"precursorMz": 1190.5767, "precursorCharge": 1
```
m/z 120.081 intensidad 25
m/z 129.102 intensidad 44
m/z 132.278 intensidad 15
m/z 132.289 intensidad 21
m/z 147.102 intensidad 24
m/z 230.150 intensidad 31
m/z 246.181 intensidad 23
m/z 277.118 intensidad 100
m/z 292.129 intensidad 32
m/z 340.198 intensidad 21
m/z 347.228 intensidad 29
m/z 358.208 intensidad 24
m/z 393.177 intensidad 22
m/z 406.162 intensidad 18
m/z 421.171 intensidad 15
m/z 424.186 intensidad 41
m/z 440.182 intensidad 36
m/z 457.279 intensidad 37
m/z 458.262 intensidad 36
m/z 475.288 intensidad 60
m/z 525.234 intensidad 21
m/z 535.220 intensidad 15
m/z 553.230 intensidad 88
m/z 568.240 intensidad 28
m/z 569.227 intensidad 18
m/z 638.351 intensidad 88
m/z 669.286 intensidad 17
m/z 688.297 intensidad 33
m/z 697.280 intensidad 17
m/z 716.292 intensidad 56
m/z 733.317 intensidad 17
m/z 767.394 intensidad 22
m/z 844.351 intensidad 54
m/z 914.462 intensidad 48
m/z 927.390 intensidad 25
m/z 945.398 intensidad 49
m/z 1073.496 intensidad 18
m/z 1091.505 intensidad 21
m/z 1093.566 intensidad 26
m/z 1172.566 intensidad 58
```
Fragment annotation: y2 +KV 246.181 | y3 +T 347.228 | y4 +Q 475.288 | y5 +Y 638.351 | y6 +E 767.394 | y7 +F 914.462 | b2 +FE 277.118 | b3 +F 424.186 | b4 +E 553.230 | b5 +Y 716.292 | b6 +Q 844.351 | b7 +T 945.398 | b8 +K 1073.496 | y4-H2O 457.279 | y4-NH3 458.262 | b4-H2O 535.220 | b7-H2O 927.390 | a4 525.234 | a5 688.297 | precursor-H2O 1172.566 | internal TK 230.150 | internal YQ 292.129 | internal QTK-H2O 340.198 | internal QTK 358.208 | internal YQT 393.177 | internal EFE 406.162 | internal EYQ 421.171 | internal FEY 440.182 | internal FEYQ 568.240 | internal EFEY 569.227 | imm F 120.081
Interpretation: FEFEYQTKV [secure, 99%]
Calculated monoisotopic mass: 1189.5655 Da
Matched intensity: 85%
Bonds covered: 7 of 8
Source protein: Asparagine synthetase [glutamine-hydrolyzing] (ASNS, P08243)
Location: 88-96
Measured neutral mass: 1189.569 Da

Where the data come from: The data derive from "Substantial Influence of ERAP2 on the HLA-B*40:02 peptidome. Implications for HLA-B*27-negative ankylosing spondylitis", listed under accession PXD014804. The sample was taken from Homo sapiens. Protease treatment was omitted before the peptides were measured. Setup: Q Exactive, HCD.